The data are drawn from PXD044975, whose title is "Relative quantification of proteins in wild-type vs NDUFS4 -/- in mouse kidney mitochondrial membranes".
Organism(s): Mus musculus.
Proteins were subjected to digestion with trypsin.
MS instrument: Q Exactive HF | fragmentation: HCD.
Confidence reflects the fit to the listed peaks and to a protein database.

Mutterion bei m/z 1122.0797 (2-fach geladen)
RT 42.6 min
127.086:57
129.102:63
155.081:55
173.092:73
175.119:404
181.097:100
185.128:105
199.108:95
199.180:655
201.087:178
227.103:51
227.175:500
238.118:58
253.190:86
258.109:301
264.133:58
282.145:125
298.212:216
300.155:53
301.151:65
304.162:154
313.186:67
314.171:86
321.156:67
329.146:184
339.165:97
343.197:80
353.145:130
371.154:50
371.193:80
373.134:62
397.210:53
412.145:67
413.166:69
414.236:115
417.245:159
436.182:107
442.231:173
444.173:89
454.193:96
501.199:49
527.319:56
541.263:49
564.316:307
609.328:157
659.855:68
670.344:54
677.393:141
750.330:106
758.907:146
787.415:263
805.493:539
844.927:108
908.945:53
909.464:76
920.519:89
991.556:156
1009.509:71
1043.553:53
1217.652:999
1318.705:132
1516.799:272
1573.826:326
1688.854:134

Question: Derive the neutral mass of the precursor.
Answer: Result 2242.145 Da; calc: (m/z − 1.00728) × 2.

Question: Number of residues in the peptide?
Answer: Residue count: 21.

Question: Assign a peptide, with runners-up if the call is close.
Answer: IIAEGAN[Deamidated]GPTTPEADKIFLER [very strong, 99%]

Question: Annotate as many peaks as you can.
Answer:
127.086,int(GP-CO)
155.081,int(GP)
173.092,int(AE-CO)
175.119,y1+
181.097,int(PT-H2O)
185.128,int(IA)
199.108,int(PT)
199.180,a2+
201.087,int(AE)
227.103,int(PE)
227.175,b2+
258.109,int(AEG)
282.145,int(PTT-H2O)
298.212,b3+
300.155,int(PTT)
304.162,y2+
314.171,int(IAE)
329.146,int(AEGA)
371.154,int(N[Deamidated]GPT)
371.193,int(IAEG)
373.134,int(EGAN[Deamidated])
397.210,int(PTTP)
413.166,int(PEAD)
417.245,y3+
541.263,int(PEADK)
564.316,y4+
609.328,y10++
659.855,y11++
670.344,b7+
677.393,y5+
758.907,y13++
787.415,y14++
805.493,y6+
844.927,y15++
920.519,y7+
991.556,y8+
1217.652,y10+
1318.705,y11+
1516.799,y13+
1573.826,y14+
1688.854,y15+

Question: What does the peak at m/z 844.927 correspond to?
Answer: Ion y15++ is the peak at m/z 844.927: the last 15 residues (NGPTTPEADKIFLER), charge 2+.

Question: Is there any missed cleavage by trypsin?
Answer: 1 altogether: after K16.